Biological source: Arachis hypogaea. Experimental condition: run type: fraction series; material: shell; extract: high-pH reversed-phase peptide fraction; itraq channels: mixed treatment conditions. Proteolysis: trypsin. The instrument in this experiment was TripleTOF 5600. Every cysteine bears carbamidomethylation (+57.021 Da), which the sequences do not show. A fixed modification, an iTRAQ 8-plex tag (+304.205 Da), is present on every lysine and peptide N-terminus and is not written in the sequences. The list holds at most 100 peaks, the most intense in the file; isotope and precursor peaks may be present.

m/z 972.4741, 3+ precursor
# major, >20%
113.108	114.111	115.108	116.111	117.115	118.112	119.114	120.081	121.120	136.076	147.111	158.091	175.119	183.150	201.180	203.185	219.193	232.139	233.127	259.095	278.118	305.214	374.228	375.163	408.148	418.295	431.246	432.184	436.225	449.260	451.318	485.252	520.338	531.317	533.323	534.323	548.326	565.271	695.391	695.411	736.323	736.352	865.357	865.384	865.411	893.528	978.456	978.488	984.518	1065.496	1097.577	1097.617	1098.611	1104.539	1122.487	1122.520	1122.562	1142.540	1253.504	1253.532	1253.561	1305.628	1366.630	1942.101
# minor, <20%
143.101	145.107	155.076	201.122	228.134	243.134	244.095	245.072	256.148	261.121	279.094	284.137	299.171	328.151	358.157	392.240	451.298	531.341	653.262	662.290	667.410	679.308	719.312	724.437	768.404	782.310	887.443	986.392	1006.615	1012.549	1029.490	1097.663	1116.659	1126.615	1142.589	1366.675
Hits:
  SGVFGP(ox)YNYDELMGSLEGNEGFGR [weak]
  SGVFGPYNYDELM(ox)GSLEGNEGFGR [weak]
The fragments leave the site open.
Neutral mass: 2914.400 Da
Ion assignments for the leading candidate: y1 (175.119), y2 (232.139), y4 (436.225), y5 (565.271), y6 (679.308), y7 (736.323), y8 (865.384), y9 (978.456), y10 (1065.496), y11 (1122.520), y12 (1253.561), y13 (1366.630), b1 (392.240), b2 (449.260), b3 (548.326), b4 (695.411), b8 (1142.589), b9 (1305.628), y1-17 (158.091), y6-17 (662.290), y7-17 (719.312), y23-18^2 (1253.532), b2-18 (431.246), a3 (520.338), int. DEL (358.157), imm Y (136.076), tag reporter (113.108), tag reporter (114.111), tag reporter (115.108), tag reporter (116.111), tag reporter (117.115), tag reporter (118.112), tag reporter (119.114), tag reporter (121.120)